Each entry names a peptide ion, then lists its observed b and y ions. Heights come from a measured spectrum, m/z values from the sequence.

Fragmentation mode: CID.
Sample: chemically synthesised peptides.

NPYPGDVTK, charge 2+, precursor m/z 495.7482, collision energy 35
212.10,10.0 [b2] 248.16,2.0 [y2] 308.67,6.0 [y6++] 347.23,6.0 [y3] 375.17,37.0 [b3]
390.20,54.0 [y7++] 438.73,44.0 [y8++] 472.22,2.0 [b4] 519.28,6.0 [y5] 616.33,100.0 [y6]
644.27,3.0 [b6] 779.39,15.0 [y7] 844.38,1.0 [b8]

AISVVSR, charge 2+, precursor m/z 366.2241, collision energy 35
175.12,2.0 [y1] 185.13,35.0 [b2] 262.15,4.0 [y2] 272.16,4.0 [b3] 274.16,2.0 [y5++]
361.22,9.0 [y3] 460.29,6.0 [y4] 470.30,4.0 [b5] 547.32,100.0 [y5]

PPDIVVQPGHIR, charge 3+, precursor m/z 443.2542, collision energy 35
175.12,3.0 [y1] 213.13,4.0 [y3++] 288.20,4.0 [y2] 290.17,33.0 [y5++] 310.14,2.0 [b3]
354.20,2.0 [y6++] 403.74,7.0 [y7++] 423.22,9.0 [b4] 425.26,11.0 [y3] 482.28,12.0 [y4]
509.81,2.0 [y9++] 520.78,4.0 [b10++] 522.29,39.0 [b5] 567.32,3.0 [y10++] 577.32,2.0 [b11++]
579.34,100.0 [y5] 615.85,9.0 [y11++] 621.36,26.0 [b6] 707.39,3.0 [y6] 749.42,9.0 [b7]